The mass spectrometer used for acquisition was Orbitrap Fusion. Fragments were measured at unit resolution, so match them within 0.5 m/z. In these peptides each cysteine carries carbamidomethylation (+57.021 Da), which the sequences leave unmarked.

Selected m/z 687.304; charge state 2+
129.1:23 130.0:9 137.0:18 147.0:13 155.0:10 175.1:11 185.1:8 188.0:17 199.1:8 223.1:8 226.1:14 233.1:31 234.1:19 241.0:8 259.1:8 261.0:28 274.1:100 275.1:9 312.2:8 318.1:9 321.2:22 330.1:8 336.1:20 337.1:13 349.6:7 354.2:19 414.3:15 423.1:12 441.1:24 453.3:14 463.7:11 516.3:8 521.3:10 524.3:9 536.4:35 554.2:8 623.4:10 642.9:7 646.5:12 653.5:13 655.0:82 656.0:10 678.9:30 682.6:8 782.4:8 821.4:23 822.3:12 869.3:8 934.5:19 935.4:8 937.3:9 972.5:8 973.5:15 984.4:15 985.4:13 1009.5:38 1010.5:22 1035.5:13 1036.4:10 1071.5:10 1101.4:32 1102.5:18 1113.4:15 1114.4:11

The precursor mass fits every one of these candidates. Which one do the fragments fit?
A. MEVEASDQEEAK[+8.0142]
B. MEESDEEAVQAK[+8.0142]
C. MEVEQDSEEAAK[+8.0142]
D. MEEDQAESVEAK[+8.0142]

The answer is B.

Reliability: high, 99%
Assigned peaks: 155.0 (y1 +K[+8.0142]), 226.1 (y2 +A), 354.2 (y3 +Q), 453.3 (y4 +V), 524.3 (y5 +A), 653.5 (y6 +E), 782.4 (y7 +E), 984.4 (y9 +SD), 1113.4 (y10 +E), 261.0 (b2 +ME), 137.0 (y1-H2O), 336.1 (y3-H2O), 233.1 (a2), 1114.4 (y10 isotope)